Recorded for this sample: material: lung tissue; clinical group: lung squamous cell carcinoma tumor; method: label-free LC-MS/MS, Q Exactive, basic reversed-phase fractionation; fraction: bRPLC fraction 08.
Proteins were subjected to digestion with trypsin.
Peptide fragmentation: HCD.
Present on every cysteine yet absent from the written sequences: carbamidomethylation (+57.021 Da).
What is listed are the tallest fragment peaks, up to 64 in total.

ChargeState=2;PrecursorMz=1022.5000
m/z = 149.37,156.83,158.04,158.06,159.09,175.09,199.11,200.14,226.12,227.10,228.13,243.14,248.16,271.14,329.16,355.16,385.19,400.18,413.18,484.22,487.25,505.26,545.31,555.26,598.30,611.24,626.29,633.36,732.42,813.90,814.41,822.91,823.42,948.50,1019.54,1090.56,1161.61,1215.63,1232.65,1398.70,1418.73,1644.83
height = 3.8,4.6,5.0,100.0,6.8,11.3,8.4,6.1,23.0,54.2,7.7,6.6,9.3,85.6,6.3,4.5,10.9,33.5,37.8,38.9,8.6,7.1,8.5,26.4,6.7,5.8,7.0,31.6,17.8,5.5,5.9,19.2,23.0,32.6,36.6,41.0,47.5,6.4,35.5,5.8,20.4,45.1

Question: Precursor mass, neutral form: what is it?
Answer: 2042.985 Da = 2 × (m/z − 1.00728).

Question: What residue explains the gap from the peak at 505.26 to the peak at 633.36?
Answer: The difference is 128.10, which corresponds to lysine (K), residue mass 128.09.

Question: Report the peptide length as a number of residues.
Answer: Number of residues: 18.

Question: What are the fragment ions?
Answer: 158.06 b1, 159.09 immonium W, 199.11 int(EP-CO), 227.10 int(EP), 243.14 a2, 248.16 y2, 271.14 b2, 329.16 int(WAA), 400.18 b3, 413.18 int(PEW), 484.22 int(PEWA), 487.25 y4-H2O, 505.26 y4, 626.29 int(PEWAAA), 633.36 y5, 732.42 y6, 813.90 y15-H2O(2+), 814.41 y15-NH3(2+), 822.91 y15(2+), 823.42 y15(2+) 13C, 948.50 y8, 1019.54 y9, 1090.56 y10, 1161.61 y11, 1215.63 y12-NH3, 1232.65 y12, 1418.73 y13, 1644.83 y15

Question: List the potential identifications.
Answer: [Carbamyl]-NLEPEWAAAASEVKEQTK
Confidence: near certain, 99%
Other possibilities: none